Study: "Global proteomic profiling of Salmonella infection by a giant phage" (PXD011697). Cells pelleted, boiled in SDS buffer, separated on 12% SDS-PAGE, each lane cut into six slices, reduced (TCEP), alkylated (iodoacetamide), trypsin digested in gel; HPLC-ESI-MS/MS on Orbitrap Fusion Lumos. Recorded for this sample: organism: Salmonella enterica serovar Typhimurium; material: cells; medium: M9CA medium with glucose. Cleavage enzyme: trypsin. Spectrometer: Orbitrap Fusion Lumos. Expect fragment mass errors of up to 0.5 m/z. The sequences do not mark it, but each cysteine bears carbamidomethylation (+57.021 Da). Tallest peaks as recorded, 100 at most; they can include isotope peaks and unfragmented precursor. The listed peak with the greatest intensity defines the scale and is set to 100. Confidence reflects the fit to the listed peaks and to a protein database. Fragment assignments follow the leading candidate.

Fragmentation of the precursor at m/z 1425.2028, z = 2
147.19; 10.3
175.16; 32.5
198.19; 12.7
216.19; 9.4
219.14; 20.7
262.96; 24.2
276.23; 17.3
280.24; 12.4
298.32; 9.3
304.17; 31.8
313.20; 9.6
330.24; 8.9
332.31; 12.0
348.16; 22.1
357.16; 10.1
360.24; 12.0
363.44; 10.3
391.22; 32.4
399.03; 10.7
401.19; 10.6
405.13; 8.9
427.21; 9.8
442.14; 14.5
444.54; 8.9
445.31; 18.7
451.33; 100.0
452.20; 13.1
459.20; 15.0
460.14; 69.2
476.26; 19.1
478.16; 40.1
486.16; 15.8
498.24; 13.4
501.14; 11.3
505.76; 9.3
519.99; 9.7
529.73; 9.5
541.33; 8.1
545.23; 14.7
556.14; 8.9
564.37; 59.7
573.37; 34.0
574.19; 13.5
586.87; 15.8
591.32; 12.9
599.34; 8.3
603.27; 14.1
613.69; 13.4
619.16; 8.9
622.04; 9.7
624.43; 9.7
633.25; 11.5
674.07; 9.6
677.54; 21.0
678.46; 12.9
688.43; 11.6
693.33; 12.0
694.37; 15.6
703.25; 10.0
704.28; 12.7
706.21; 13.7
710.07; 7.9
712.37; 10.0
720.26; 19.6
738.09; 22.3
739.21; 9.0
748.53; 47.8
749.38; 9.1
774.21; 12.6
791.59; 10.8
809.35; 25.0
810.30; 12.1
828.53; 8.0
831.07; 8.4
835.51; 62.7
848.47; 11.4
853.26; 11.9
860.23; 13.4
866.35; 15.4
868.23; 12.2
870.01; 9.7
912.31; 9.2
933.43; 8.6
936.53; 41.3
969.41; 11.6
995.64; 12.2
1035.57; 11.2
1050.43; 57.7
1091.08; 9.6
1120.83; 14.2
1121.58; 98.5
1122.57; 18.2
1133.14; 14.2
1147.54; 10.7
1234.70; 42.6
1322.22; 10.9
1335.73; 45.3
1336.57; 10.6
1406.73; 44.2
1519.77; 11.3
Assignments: 175.16 y1, 304.17 y2, 451.33 y3, 564.37 y4, 677.54 y5, 748.53 y6, 835.51 y7, 936.53 y8, 1050.43 y9, 1121.58 y10, 1234.70 y11, 1335.73 y12, 1406.73 y13, 1519.77 y14, 391.22 b3, 478.16 b4, 591.32 b5, 809.35 b7, 866.35 b8, 460.14 b4-H2O, 573.37 b5-H2O, 720.26 b6-H2O, 452.20 y3 M+1, 749.38 y6 M+1, 810.30 b7 M+1, 1122.57 y10 M+1, 1336.57 y12 M+1
Best candidate: DFQSLM[Oxidation]AGETSFLATLANTSALLFER (99%)
Modifications: oxidation on M6 | Elemental formula: C126H197N31O42S | Calculated monoisotopic mass: 2848.3953 Da | Error: -1.5 ppm | Matched intensity: 53% | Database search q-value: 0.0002 | Neutral mass: 2848.391 Da